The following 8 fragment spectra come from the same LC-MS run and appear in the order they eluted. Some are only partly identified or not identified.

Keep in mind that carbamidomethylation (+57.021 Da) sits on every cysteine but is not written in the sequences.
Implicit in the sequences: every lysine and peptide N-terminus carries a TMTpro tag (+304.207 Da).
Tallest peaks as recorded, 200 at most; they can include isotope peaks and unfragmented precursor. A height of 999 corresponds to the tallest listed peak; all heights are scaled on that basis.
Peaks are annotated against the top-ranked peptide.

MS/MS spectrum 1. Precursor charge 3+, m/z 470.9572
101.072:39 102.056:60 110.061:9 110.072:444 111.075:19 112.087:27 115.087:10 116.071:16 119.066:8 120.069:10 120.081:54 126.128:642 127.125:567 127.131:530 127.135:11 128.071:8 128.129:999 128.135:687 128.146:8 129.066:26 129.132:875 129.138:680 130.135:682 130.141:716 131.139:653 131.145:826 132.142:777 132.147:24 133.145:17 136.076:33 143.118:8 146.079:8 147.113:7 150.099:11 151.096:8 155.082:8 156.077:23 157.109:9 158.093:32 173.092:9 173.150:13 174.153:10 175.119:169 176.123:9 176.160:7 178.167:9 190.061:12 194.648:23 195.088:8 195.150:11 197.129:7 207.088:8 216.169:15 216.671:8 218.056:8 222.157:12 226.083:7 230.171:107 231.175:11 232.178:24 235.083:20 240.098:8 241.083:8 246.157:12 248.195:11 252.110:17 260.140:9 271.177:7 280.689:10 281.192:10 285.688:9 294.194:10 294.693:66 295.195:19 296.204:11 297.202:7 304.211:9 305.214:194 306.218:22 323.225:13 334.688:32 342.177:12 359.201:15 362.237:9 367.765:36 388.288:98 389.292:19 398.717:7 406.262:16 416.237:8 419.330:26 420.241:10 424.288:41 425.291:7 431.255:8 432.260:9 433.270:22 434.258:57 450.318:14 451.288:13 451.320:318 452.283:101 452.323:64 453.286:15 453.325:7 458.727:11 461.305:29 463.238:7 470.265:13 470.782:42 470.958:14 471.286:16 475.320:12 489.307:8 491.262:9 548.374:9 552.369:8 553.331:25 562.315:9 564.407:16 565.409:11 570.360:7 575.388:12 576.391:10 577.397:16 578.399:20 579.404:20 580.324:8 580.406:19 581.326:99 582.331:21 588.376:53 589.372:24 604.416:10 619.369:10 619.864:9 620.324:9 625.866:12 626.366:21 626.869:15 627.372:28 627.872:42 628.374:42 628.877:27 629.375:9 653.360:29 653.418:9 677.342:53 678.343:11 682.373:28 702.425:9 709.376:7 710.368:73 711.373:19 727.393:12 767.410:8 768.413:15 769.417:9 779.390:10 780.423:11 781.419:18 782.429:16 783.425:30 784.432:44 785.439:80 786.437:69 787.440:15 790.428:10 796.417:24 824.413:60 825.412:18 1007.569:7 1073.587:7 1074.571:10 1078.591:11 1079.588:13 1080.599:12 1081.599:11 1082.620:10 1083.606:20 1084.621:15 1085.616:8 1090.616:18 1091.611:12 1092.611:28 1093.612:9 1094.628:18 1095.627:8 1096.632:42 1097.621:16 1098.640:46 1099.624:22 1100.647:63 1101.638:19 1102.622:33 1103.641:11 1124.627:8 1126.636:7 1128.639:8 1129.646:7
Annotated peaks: no assignments
Top hit: unknown

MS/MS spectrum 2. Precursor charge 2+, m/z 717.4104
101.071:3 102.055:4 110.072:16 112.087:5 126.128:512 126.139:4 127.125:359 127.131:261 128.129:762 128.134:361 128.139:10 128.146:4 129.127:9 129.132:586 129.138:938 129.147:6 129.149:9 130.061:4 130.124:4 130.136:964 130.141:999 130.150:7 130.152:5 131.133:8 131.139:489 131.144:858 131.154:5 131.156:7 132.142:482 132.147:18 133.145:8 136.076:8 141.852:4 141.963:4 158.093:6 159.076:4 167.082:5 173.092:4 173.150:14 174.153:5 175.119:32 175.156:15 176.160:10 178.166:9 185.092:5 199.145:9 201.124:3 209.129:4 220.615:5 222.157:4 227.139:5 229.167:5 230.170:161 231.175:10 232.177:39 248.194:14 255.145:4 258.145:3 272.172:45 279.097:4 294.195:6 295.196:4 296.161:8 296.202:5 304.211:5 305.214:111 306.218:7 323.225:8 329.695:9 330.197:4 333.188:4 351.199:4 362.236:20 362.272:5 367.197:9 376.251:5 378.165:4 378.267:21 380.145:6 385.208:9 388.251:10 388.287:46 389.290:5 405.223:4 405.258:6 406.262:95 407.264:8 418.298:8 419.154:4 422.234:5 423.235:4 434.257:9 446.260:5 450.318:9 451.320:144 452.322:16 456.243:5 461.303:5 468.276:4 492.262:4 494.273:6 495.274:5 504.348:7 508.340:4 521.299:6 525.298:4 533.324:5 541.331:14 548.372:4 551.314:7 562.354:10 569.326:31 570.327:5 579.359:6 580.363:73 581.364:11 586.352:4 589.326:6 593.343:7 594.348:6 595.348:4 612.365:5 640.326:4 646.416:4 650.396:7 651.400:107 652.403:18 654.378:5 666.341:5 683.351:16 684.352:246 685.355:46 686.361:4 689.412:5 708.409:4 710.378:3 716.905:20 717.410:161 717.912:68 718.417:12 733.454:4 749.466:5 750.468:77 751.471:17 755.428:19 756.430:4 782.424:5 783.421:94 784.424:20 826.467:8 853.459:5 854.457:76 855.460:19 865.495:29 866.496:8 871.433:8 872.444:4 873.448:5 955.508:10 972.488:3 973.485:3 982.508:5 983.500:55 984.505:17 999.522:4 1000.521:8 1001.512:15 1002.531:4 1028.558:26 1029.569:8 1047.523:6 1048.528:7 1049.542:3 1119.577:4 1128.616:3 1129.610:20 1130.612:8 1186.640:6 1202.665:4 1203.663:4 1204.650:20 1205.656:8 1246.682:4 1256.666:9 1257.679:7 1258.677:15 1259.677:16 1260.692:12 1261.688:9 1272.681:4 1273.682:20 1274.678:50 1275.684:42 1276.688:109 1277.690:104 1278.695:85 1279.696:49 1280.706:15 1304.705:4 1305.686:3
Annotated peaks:
y1 +K: 451.32
y2 +E: 580.36
y3 +A: 651.40
y4 +V: 750.47
y5 +D: 865.50
y6 +Y: 1028.56
b1 +T: 406.26
b2 +Y: 569.33
b3 +D: 684.35
b4 +V: 783.42
b5 +A: 854.46
b6 +E: 983.50
y2-H2O: 562.35
b2-H2O: 551.31
b3-H2O: 666.34
a1: 378.27
a2: 541.33
a4: 755.43
a5: 826.47
a6: 955.51
precursor-H2O^2: 708.41
precursor^2: 717.41
internal YD: 279.10
internal YDV: 378.17
Imm-E: 102.06
Imm-Y: 136.08
intact tag: 305.21
reporter: 126.13
reporter: 127.13
reporter: 127.13
reporter: 128.13
reporter: 128.13
reporter: 128.14
reporter: 129.13
reporter: 129.13
reporter: 129.14
reporter: 130.14
reporter: 130.14
reporter: 131.13
reporter: 131.14
reporter: 131.14
reporter: 132.14
reporter: 132.15
reporter: 133.15
intact tag+i: 306.22
b1+i: 407.26
y1+i: 452.32
b2+i: 570.33
y2+i: 581.36
y3+i: 652.40
b3+i: 685.36
b3+2i: 686.36
precursor^2+i: 717.91
precursor^2+2i: 718.42
y4+i: 751.47
a4+i: 756.43
b4+i: 784.42
b5+i: 855.46
y5+i: 866.50
b6+i: 984.51
y6+i: 1029.57
Top hit: TYDVAEK
Est. probability: 99%

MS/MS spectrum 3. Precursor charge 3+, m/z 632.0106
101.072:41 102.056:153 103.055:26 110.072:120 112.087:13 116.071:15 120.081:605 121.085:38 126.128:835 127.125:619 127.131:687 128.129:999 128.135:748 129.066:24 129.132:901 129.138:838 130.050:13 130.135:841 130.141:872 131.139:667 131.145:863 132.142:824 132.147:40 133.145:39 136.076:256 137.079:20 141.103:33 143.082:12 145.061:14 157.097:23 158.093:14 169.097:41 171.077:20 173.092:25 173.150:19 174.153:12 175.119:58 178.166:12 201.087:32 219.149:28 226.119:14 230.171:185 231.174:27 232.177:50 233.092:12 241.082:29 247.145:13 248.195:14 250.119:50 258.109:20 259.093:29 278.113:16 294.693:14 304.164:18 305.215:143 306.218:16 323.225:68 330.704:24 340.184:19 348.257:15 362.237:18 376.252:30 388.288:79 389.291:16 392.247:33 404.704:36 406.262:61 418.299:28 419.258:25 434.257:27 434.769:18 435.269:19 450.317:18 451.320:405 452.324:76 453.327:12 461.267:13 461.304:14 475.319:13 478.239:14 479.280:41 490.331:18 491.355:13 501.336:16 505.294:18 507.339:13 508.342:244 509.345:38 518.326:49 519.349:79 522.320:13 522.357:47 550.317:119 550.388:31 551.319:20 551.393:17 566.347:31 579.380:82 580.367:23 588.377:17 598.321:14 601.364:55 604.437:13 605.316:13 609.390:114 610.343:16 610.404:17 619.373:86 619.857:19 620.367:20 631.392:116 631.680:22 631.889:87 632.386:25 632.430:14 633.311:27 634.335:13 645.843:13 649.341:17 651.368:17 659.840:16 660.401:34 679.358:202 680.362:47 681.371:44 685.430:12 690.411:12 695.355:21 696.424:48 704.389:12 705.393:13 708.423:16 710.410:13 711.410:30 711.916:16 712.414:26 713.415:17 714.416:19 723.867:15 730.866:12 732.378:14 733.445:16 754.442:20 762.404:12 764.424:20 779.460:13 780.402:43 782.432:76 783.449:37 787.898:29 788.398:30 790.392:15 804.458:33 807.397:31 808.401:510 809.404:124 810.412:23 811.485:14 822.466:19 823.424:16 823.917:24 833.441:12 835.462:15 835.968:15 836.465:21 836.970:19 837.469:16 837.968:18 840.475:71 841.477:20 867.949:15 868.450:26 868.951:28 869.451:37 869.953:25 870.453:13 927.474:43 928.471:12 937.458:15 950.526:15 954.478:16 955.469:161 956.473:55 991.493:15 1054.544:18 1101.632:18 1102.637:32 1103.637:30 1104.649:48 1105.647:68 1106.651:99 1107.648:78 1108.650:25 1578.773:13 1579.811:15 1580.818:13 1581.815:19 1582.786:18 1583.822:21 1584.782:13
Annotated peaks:
y1 +K: 451.32
y2 +G: 508.34
y3 +T: 609.39
y4 +S: 696.42
y5 +S: 783.45
y6 +G: 840.48
b1 +S: 392.25
b2 +S: 479.28
b3 +A: 550.32
b4 +E: 679.36
b5 +E: 808.40
b6 +F: 955.47
b7 +V: 1054.54
y2-H2O: 490.33
y6-H2O: 822.47
b2-H2O: 461.27
b5-H2O: 790.39
b6-H2O: 937.46
a3: 522.32
a4: 651.37
a5: 780.40
a6: 927.47
internal GS: 145.06
internal VG: 157.10
internal AE-CO: 173.09
internal AE: 201.09
internal FV-CO: 219.15
internal EE-H2O: 241.08
internal FV: 247.15
internal EE: 259.09
internal FVG: 304.16
Imm-E: 102.06
Imm-F: 120.08
intact tag: 305.22
reporter: 126.13
reporter: 127.13
reporter: 127.13
reporter: 128.13
reporter: 128.14
reporter: 129.13
reporter: 129.14
reporter: 130.14
reporter: 130.14
reporter: 131.14
reporter: 131.15
reporter: 132.14
reporter: 132.15
reporter: 133.15
Imm-F+i: 121.09
intact tag+i: 306.22
y1+i: 452.32
y1+2i: 453.33
y2+i: 509.35
b3+i: 551.32
b4+i: 680.36
b5+i: 809.40
b5+2i: 810.41
y6+i: 841.48
a6+i: 928.47
b6+i: 956.47
Top hit: SSAEEFVGSSTGK
Est. probability: 90%

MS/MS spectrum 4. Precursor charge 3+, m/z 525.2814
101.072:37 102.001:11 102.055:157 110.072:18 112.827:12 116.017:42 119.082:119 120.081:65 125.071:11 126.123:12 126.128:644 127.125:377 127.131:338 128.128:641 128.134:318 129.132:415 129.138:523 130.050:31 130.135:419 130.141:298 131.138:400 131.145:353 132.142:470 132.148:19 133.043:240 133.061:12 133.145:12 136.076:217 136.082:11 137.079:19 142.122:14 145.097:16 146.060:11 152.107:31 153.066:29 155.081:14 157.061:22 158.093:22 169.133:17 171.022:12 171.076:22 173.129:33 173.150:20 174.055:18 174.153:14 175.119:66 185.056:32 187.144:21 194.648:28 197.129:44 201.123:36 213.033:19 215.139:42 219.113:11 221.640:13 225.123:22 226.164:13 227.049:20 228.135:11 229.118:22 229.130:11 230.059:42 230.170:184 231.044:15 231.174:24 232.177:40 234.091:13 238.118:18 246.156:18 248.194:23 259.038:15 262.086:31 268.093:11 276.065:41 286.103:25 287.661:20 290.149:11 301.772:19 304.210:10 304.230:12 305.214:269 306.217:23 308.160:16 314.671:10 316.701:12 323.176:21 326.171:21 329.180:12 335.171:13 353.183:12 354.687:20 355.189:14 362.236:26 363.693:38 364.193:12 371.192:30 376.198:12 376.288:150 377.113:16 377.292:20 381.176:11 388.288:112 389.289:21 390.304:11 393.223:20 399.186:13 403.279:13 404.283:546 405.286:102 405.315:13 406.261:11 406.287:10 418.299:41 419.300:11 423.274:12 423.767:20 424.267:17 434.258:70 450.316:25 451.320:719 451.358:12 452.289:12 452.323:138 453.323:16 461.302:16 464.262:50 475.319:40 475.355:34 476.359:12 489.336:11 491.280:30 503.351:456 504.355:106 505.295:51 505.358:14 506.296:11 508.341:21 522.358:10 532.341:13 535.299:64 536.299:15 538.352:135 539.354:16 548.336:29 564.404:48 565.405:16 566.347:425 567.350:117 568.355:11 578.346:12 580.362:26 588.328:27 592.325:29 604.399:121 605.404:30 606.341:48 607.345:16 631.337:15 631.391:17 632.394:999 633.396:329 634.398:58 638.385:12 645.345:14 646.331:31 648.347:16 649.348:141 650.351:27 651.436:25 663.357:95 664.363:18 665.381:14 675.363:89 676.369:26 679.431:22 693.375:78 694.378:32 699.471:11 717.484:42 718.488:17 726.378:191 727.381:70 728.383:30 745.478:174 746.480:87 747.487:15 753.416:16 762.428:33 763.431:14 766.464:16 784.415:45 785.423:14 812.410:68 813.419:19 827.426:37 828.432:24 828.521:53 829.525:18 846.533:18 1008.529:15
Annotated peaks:
y1 +R: 175.12
y2 +A: 246.16
y3 +F: 393.22
y4 +A: 464.26
y5 +A: 535.30
y6 +Q: 663.36
y7 +V: 762.43
b1 +G: 362.24
b2 +E: 491.28
b3 +T: 592.33
b4 +G: 649.35
b5 +Y: 812.41
y1-NH3: 158.09
y2-NH3: 229.13
y3-NH3: 376.20
y6-NH3: 646.33
b4-H2O: 631.34
a5: 784.42
Imm-Q: 101.07
Imm-E: 102.06
Imm-F: 120.08
Imm-Y: 136.08
intact tag: 305.21
reporter: 126.12
reporter: 126.13
reporter: 127.13
reporter: 127.13
reporter: 128.13
reporter: 128.13
reporter: 129.13
reporter: 129.14
reporter: 130.14
reporter: 130.14
reporter: 131.14
reporter: 131.15
reporter: 132.14
reporter: 132.15
reporter: 133.15
Imm-Y+i: 137.08
intact tag+i: 306.22
y5+i: 536.30
b4+i: 650.35
y6+i: 664.36
y7+i: 763.43
a5+i: 785.42
b5+i: 813.42
Top hit: GETGYVQAAFAR
Est. probability: 90%

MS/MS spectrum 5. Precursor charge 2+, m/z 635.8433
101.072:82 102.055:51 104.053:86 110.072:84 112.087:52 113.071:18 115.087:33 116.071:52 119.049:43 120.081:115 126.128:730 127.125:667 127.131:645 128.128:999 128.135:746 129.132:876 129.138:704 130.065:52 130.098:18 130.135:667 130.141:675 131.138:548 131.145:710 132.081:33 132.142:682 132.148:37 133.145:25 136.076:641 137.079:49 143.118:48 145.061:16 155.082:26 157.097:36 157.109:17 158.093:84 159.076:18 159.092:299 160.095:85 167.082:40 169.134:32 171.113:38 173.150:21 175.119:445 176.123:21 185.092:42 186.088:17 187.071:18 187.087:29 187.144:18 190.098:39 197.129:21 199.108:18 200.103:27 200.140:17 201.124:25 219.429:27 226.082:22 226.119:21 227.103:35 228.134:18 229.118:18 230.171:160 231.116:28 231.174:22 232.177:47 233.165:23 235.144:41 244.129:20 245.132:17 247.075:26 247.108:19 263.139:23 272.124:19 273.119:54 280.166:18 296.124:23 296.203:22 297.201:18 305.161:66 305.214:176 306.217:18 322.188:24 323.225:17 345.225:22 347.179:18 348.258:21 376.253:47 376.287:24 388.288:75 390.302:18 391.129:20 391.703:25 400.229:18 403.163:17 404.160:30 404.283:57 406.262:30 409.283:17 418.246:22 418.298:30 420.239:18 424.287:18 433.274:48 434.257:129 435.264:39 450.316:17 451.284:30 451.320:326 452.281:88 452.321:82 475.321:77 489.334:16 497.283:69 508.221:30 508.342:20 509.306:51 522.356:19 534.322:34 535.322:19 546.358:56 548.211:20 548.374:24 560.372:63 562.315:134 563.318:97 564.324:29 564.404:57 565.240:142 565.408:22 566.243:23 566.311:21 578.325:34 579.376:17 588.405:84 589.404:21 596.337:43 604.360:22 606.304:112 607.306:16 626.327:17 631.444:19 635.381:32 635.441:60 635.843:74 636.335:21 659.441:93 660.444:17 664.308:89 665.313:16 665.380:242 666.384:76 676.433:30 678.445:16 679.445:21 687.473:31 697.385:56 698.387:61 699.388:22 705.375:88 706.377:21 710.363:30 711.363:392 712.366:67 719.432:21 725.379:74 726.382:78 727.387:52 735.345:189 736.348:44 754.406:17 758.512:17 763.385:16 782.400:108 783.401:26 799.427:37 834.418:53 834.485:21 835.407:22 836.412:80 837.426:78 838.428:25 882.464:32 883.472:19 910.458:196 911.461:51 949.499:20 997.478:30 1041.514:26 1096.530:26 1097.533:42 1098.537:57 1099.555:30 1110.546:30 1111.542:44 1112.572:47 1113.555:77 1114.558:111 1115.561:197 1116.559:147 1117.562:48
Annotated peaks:
y1 +R: 175.12
y2 +F: 322.19
y4 +ML: 566.31
y5 +V: 665.38
y7 +GD: 837.43
b1 +E: 434.26
b3 +GD: 606.30
b4 +V: 705.38
b5 +M: 836.41
b6 +L: 949.50
y1-H2O: 157.11
y1-NH3: 158.09
y2-NH3: 305.16
y3-NH3: 418.25
y6-NH3: 763.39
a1: 406.26
precursor^2: 635.84
internal GDV: 272.12
internal GDVM: 403.16
Imm-E: 102.06
Imm-M: 104.05
Imm-R-NH3: 112.09
Imm-F: 120.08
intact tag: 305.21
reporter: 126.13
reporter: 127.13
reporter: 127.13
reporter: 128.13
reporter: 128.14
reporter: 129.13
reporter: 129.14
reporter: 130.14
reporter: 130.14
reporter: 131.14
reporter: 131.15
reporter: 132.14
reporter: 132.15
reporter: 133.15
y1+i: 176.12
intact tag+i: 306.22
b1+i: 435.26
b3+i: 607.31
y5+i: 666.38
b4+i: 706.38
y7+i: 838.43
Top hit: EGDVMLFR
Est. probability: 99%
Likely also present: FGSDAQYVAVGSMDR [z=3] - y4 508.22, b2 509.31, y5 565.24, b3 596.34, y6 664.31, b4 711.36, y7 735.35, b5 782.40, y8 834.42, b6 910.46, y9 997.48

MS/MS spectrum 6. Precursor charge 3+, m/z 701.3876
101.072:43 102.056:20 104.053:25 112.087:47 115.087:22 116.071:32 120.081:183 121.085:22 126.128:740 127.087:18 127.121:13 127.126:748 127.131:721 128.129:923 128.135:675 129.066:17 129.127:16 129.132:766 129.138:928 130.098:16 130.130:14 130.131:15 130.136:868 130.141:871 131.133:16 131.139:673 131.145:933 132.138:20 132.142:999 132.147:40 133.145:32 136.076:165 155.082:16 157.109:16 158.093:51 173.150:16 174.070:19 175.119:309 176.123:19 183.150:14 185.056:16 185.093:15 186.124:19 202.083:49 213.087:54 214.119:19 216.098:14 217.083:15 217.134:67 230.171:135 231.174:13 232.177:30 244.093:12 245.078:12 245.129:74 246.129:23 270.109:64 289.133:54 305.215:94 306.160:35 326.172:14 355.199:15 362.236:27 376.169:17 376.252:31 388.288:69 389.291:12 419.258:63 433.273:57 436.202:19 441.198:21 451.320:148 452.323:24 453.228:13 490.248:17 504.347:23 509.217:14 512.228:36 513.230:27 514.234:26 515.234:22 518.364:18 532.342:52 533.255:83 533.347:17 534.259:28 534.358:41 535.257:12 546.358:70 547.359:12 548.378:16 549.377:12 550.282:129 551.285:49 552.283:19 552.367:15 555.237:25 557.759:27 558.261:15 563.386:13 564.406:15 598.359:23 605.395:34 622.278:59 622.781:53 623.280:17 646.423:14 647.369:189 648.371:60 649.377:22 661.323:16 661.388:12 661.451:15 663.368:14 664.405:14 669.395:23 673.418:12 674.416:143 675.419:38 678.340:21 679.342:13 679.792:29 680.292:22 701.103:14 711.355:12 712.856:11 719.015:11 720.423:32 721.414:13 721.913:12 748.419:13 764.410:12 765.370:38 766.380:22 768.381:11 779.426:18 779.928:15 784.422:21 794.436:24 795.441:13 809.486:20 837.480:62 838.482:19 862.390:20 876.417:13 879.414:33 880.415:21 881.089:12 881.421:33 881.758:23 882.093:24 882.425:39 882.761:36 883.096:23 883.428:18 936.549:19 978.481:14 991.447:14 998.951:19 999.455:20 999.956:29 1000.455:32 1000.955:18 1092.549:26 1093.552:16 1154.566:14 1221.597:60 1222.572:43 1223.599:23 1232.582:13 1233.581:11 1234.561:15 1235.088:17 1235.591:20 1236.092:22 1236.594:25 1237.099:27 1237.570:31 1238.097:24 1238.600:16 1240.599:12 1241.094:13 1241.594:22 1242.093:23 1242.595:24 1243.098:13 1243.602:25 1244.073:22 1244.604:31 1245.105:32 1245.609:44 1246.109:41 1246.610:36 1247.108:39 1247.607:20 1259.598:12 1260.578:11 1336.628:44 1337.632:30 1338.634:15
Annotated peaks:
y1 +K: 451.32
y2 +M[+15.9949]: 598.36
y3 +A: 669.40
y4 +D: 784.42
b1 +A: 376.25
b2 +G: 433.27
b3 +L: 546.36
b4 +Q: 674.42
b5 +Y: 837.48
b6 +V: 936.55
y2-CH4SO: 534.36
y3-CH4SO: 605.40
y4-CH4SO: 720.42
y7-NH3: 1092.55
a3: 518.36
a4: 646.42
a5: 809.49
Imm-Q: 101.07
Imm-M: 104.05
Imm-Y: 136.08
intact tag: 305.22
reporter: 126.13
reporter: 127.12
reporter: 127.13
reporter: 127.13
reporter: 128.13
reporter: 128.14
reporter: 129.13
reporter: 129.13
reporter: 129.14
reporter: 130.13
reporter: 130.13
reporter: 130.14
reporter: 130.14
reporter: 131.13
reporter: 131.14
reporter: 131.15
reporter: 132.14
reporter: 132.14
reporter: 132.15
reporter: 133.15
y1+i: 452.32
b3+i: 547.36
b4+i: 675.42
b5+i: 838.48
y7-NH3+i: 1093.55
Top hit: AGLQYVGPDLDAM[+15.9949]K
Est. probability: 99%

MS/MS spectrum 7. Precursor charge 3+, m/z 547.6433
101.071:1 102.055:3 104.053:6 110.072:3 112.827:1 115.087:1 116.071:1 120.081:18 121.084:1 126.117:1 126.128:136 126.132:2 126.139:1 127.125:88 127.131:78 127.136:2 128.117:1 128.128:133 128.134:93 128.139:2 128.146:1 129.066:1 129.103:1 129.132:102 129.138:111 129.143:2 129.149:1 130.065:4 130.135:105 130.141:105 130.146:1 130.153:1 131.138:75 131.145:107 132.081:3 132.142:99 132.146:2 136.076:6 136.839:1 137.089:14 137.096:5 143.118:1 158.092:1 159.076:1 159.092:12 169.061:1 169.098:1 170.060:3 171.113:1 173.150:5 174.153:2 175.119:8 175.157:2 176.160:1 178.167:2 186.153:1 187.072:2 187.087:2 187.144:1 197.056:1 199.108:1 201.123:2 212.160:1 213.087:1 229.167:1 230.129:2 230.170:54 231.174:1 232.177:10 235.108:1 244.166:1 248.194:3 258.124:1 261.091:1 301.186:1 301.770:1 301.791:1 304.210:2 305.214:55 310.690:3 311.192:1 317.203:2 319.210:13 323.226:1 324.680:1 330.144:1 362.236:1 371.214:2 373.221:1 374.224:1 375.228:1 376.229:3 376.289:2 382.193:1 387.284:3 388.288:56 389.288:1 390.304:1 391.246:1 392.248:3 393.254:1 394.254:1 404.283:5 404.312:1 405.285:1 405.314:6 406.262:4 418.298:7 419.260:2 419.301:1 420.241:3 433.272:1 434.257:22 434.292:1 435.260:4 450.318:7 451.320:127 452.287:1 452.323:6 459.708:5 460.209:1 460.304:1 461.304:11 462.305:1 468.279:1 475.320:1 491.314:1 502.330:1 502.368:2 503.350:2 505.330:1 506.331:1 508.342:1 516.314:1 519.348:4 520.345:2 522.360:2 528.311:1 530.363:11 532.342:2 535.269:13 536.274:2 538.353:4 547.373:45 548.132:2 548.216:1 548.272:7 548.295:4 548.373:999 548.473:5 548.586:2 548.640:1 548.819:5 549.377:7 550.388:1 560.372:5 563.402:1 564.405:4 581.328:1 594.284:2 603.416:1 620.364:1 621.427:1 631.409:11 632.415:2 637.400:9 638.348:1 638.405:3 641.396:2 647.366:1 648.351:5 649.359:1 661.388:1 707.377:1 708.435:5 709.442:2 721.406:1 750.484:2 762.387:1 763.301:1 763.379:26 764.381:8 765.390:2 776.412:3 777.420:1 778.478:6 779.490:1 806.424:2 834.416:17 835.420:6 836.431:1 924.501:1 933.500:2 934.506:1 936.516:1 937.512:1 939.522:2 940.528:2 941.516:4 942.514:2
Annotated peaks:
y1 +K: 451.32
y2 +W: 637.40
y3 +A: 708.44
b1 +D: 420.24
b2 +D: 535.27
b3 +I: 648.35
b4 +D: 763.38
b5 +A: 834.42
y1-NH3: 434.29
y2-NH3^2: 310.69
a1: 392.25
a5: 806.42
Imm-W: 159.09
intact tag: 305.21
reporter: 126.12
reporter: 126.13
reporter: 126.13
reporter: 127.13
reporter: 127.13
reporter: 127.14
reporter: 128.13
reporter: 128.13
reporter: 128.14
reporter: 129.13
reporter: 129.14
reporter: 129.14
reporter: 130.14
reporter: 130.14
reporter: 130.15
reporter: 131.14
reporter: 131.15
reporter: 132.14
reporter: 132.15
y2-NH3^2+i: 311.19
a1+i: 393.25
a1+2i: 394.25
y1+i: 452.32
b2+i: 536.27
y2+i: 638.41
b3+i: 649.36
y3+i: 709.44
b4+i: 764.38
b4+2i: 765.39
b5+i: 835.42
b5+2i: 836.43
Top hit: DDIDAVAWK
Est. probability: 99%

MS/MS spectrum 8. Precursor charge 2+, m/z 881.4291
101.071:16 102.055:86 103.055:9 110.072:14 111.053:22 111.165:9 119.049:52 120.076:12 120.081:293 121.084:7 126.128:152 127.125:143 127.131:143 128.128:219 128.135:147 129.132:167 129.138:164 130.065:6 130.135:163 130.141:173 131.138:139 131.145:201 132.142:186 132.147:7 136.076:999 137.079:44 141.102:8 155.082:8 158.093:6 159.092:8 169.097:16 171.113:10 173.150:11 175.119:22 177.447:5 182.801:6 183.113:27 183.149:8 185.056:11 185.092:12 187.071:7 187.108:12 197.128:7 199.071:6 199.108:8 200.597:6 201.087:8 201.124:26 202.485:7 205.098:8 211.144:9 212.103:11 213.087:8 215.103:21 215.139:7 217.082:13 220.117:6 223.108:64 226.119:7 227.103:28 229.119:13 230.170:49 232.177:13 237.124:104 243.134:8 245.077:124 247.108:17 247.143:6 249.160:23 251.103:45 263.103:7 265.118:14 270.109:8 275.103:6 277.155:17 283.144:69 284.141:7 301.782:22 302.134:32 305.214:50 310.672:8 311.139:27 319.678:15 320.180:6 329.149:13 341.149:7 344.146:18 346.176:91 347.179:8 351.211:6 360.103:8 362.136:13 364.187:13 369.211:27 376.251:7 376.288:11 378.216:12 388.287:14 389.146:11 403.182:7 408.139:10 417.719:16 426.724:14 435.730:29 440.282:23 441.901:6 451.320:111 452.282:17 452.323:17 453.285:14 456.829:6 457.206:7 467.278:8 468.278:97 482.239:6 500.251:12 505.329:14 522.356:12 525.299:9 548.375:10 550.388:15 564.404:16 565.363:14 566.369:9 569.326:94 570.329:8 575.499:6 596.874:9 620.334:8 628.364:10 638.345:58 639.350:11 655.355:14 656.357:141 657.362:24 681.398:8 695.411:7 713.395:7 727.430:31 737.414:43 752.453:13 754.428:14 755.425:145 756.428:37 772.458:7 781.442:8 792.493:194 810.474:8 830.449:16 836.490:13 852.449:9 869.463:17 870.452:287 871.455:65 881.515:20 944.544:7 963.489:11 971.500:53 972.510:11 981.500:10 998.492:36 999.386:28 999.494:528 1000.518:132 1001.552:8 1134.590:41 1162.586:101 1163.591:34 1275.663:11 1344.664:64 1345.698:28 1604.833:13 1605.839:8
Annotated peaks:
y2 +FA: 237.12
b1 +Y: 468.28
b2 +T: 569.33
b3 +S: 656.36
b4 +V: 755.43
b5 +D: 870.45
b6 +E: 999.49
b3-H2O: 638.35
b4-H2O: 737.41
b5-H2O: 852.45
b9-H2O: 1344.66
a1: 440.28
a3: 628.36
a4: 727.43
a6: 971.50
internal SV-H2O: 169.10
internal LS-H2O: 183.11
internal SV: 187.11
internal LS: 201.12
internal VD: 215.10
internal DE-CO: 217.08
internal SY-CO: 223.11
internal DE: 245.08
internal YL-CO: 249.16
internal SY: 251.10
internal YL: 277.16
internal YF-CO: 283.14
internal SVD: 302.13
internal YF: 311.14
internal VDE: 344.15
internal YLS-H2O: 346.18
internal YLS: 364.19
internal TSVD: 403.18
internal DEY: 408.14
Imm-E: 102.06
Imm-F: 120.08
Imm-Y: 136.08
intact tag: 305.21
reporter: 126.13
reporter: 127.13
reporter: 127.13
reporter: 128.13
reporter: 128.14
reporter: 129.13
reporter: 129.14
reporter: 130.14
reporter: 130.14
reporter: 131.14
reporter: 131.15
reporter: 132.14
reporter: 132.15
Imm-F+i: 121.08
Imm-Y+i: 137.08
internal YLS-H2O+i: 347.18
b2+i: 570.33
b3-H2O+i: 639.35
b3+i: 657.36
b4+i: 756.43
b5+i: 871.46
a6+i: 972.51
Top hit: YTSVDEYLSYFA
Est. probability: 95%

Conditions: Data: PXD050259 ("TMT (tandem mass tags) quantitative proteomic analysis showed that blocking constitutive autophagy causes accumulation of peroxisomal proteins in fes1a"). Sample organism: Arabidopsis thaliana. Experimental condition: material: seedlings; medium: MS solid medium. Cleaved with trypsin. Peptides were fragmented with HCD and the spectra were recorded on Q Exactive HF.